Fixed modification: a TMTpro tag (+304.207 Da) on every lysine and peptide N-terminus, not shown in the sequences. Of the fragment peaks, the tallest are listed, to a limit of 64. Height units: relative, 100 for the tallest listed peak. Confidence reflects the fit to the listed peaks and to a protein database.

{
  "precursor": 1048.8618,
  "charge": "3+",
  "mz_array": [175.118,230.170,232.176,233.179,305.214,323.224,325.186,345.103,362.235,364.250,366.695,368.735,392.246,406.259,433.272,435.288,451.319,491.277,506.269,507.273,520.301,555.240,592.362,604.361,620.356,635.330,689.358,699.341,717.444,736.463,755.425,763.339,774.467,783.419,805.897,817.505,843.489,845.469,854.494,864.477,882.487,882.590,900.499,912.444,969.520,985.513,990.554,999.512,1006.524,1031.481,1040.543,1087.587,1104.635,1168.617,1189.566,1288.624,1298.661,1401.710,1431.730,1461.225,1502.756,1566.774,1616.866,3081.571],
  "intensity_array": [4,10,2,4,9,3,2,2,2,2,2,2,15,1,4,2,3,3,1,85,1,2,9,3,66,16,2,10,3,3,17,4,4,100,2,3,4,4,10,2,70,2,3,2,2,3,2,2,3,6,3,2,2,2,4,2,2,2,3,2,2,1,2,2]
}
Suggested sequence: QSDPLNDDVLLAM[+15.9949]EDM[+15.9949]GLDKER, probability 0.90
Formula: C119[13C]14H220N30[15N]4O48S2
Monoisotopic mass: 3143.5612 Da
Precursor error: +0.8 ppm
Intensity explained: 10%
Cleavages seen: 10 of 21
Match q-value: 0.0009
Protein: Serine/threonine-protein kinase SIK3 (Sik3, Q6P4S6)
Precursor neutral mass: 3143.564 Da
Assigned peaks: 175.118 [y1], 736.463 [y3], 368.735 [y3^2+], 1168.617 [y7], 433.272 [b1], 520.301 [b2], 635.330 [b3], 845.469 [b5], 1189.566 [b8], 1288.624 [b9], 1401.710 [b10], 1104.635 [y7-CH4SO], 1566.774 [y11-CH4SO], 305.214 [cleaved tag]

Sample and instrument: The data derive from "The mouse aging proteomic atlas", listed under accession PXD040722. The origin of the sample is Mus musculus. Conditions of this sample: strain: C57BL/6J; genotype: wild type; mixed in run: ages 6, 15, 24 and 30 months. The protease used was trypsin. Mass spectrometer used: Orbitrap Fusion Lumos.